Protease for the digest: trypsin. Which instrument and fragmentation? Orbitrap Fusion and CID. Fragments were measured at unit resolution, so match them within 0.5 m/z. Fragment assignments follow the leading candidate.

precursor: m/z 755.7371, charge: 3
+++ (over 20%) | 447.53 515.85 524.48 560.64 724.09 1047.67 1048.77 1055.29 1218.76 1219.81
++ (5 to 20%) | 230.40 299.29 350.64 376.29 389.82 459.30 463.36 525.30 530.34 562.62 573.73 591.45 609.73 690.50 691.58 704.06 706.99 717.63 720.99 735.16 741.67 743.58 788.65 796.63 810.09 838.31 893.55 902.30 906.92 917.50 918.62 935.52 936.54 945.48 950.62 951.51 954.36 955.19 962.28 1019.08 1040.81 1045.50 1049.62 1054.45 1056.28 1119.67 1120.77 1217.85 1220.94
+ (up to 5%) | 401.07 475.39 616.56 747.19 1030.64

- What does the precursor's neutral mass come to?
  2264.189 Da, i.e. (m/z − 1.00728) × 3.

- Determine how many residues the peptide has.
  Its length is 16 residues.

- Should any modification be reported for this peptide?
  Modified: yes (a TMT 6/10/11-plex tag on the N-terminus, carbamidomethylation on C1 and a TMT 6/10/11-plex tag on K16).

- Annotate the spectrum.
  376.29: y1, 475.39: y2, 562.62: y3, 796.63: y5, 893.55: y6, 447.53: y6(2+), 950.62: y7, 1047.67: y8, 524.48: y8(2+), 1217.85: y10, 935.52: b5, 1119.67: b7, 1218.76: b8, 917.50: b5-H2O, 936.54: b15-H2O(2+), 609.73: y10(2+) or b8(2+), 918.62: b5-H2O+i, 1048.77: y8+i, 1219.81: b8+i

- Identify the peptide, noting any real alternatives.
  [+229.1629]-C[+57.0215]EEWTIAVPGPPHSVK[+229.1629]
Conf.: 99%

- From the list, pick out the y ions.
  y1, y2, y3, y5, y6, y7, y8 and y10.

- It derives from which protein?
  Myomesin-1 (Myom1, Q62234), residues 1013 to 1028.